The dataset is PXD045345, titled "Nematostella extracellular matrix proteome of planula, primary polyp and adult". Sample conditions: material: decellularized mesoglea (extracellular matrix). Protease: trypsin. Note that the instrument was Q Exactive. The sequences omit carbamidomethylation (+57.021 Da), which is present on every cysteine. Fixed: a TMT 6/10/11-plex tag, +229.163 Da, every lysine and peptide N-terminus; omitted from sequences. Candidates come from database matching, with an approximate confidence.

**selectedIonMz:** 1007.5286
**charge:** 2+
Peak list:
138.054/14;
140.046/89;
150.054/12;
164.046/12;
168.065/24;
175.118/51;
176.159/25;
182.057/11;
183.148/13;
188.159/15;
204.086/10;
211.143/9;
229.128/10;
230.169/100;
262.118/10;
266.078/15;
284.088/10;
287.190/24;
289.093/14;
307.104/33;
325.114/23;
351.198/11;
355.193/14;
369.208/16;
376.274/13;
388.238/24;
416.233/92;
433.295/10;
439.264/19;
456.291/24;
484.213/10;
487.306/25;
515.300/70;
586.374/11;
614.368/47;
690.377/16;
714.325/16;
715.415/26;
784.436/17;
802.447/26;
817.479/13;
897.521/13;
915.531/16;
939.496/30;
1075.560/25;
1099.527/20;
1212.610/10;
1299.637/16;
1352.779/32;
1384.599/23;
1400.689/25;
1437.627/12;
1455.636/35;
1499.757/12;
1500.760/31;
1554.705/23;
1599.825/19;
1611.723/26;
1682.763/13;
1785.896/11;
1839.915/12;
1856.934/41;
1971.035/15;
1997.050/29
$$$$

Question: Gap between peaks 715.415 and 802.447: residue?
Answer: For a gap of 87.032, the match is serine (S), with residue mass 87.032.

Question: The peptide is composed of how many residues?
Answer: Length: 17 residues.

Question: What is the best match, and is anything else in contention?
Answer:
  GEVVTSICPSNGQPIAR: secure, 99%

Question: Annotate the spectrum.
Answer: 230.169 intact tag, 416.233 b2, 515.300 b3, 175.118 y1, 614.368 b4, 939.496 y9, 715.415 b5, 802.447 b6, 487.306 a3, 1400.689 y13, 1075.560 b8, 456.291 y4, 388.238 a2, 287.190 b1, 1099.527 y10, 439.264 y4-NH3, 784.436 b6-H2O, 915.531 b7, 1299.637 y12, 897.521 b7-H2O, 183.148 int(PI-CO), 1499.757 y14, 586.374 a4, 229.128 y2-NH3, 484.213 int(PSNGQ), 1212.610 y11, 211.143 int(PI)